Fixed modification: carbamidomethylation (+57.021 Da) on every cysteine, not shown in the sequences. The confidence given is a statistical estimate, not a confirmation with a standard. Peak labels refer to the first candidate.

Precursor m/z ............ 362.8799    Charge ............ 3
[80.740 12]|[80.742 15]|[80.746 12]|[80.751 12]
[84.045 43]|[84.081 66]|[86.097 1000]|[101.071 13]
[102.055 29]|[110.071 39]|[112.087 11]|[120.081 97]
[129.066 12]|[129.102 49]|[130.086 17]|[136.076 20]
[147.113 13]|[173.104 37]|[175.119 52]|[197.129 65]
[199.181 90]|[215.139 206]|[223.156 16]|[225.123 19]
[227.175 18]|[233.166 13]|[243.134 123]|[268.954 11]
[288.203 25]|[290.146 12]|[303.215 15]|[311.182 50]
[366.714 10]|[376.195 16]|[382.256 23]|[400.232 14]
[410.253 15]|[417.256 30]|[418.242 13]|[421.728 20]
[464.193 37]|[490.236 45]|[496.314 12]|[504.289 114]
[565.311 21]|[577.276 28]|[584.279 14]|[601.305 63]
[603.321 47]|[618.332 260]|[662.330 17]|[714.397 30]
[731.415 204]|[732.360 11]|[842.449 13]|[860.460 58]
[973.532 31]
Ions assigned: 84.045 -> imm E-H2O, 84.081 -> imm K-NH3, 86.097 -> imm L/I, 102.055 -> imm E, 112.087 -> imm R-NH3, 129.102 -> y1-H2O, 130.086 -> y1-NH3, 147.113 -> y1, 199.181 -> a2, 215.139 -> int(LE-CO), 225.123 -> int(LE-H2O), 227.175 -> b2, 243.134 -> int(LE), 303.215 -> y2, 400.232 -> y3-NH3, 417.256 -> y3, 421.728 -> y7-H2O++, 504.289 -> y4, 601.305 -> y5-NH3, 618.332 -> y5, 714.397 -> y6-NH3, 731.415 -> y6, 842.449 -> y7-H2O, 860.460 -> y7
Candidate peptides:
1. ILELNSNRK [99%]
Cleavages seen: 7 of 8
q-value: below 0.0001
Species: Schistosoma mansoni
Neutral mass: 1085.618 Da
Order not shown by the fragments: none

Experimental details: Sample organism: Schistosoma mansoni. Sample details: material: esophageal fragment; time: adult, 45 days after mouse infection. The digestion used trypsin.